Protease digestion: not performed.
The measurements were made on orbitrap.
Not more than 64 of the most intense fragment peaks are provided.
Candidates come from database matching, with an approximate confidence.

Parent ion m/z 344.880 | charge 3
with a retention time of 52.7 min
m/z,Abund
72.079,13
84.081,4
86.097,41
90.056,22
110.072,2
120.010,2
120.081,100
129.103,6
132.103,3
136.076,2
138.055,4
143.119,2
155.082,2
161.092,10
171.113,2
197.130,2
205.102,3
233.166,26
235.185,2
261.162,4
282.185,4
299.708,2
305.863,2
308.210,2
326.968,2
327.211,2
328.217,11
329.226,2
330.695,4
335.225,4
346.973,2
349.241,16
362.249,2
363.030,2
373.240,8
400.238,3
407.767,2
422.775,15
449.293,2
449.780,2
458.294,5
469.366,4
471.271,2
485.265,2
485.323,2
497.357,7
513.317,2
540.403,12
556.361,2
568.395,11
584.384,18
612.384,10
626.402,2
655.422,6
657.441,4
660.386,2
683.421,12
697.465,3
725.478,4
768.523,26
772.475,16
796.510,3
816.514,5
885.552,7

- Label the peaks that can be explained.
  120.081 -> F immonium, 86.097 -> L/I immonium, 233.166 -> a2, 90.056 -> y1, 772.475 -> y7, 72.079 -> V immonium, 161.092 -> y2, 373.240 -> y4, 885.552 -> y8, 497.357 -> internal-KRIV, 657.441 -> y6, 261.162 -> b2, 84.081 -> K-NH3 immonium, 330.695 -> b5++, 513.317 -> internal-LDKR, 329.226 -> y6++, 171.113 -> internal-VA, 660.386 -> b5, 143.119 -> internal-VA-CO

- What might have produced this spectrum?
    FLDKRIVAA (0.99)